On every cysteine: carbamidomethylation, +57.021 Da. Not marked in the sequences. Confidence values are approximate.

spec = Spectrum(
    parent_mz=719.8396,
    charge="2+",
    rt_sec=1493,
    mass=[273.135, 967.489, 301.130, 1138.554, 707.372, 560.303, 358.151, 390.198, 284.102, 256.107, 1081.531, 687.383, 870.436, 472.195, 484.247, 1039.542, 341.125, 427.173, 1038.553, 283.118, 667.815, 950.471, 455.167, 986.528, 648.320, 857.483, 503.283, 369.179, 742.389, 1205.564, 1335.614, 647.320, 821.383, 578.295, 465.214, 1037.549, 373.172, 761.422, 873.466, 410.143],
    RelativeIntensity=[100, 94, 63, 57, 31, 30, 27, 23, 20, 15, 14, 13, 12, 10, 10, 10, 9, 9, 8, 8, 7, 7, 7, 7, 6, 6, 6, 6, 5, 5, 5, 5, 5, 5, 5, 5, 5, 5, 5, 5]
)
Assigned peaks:
- a_2, 273.135
- y_8, 967.489
- b_2, 301.130
- y_10, 1138.554
- y_6, 707.372
- y_5, 560.303
- b_3, 358.151
- y_3, 390.198
- b_2-NH3, 284.102
- y_9, 1081.531
- y_7, 870.436
- b_4, 472.195
- y_8++, 484.247
- b_3-NH3, 341.125
- b_2-H2O, 283.118
- y_8-NH3, 950.471
- b_4-NH3, 455.167
- y_4, 503.283
- internal PYFGI, 578.295
- internal PYFG, 465.214
- y_3-NH3, 373.172
Putative peptide: NWGNPYFGINEK
Probability: 99%
Mods: none | Monoisotopic mass: 1437.6677 Da | Error: -2.1 ppm | Intensity explained: 80% | Bond coverage: 8 of 11 | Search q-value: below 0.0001 | From protein: Biosynthetic arginine decarboxylase (speA, A0A7Y4IF32) | Organism: Myxococcus xanthus | Residues whose order the peaks leave open: N1-W2, N10-K12

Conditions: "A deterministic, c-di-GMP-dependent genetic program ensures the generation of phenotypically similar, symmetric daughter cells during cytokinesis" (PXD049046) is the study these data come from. This one is from Myxococcus xanthus. Experimental condition: material: cells; treatment: biotin 100 µM and cephalexin 35 µg/ml; time: 4 h; medium: 1% CTT liquid medium; extract: streptavidin enrichment of biotinylated proteins, on-bead tryptic digest. Digestion protease: trypsin. Spectra were recorded on Orbitrap Exploris 480 using HCD fragmentation.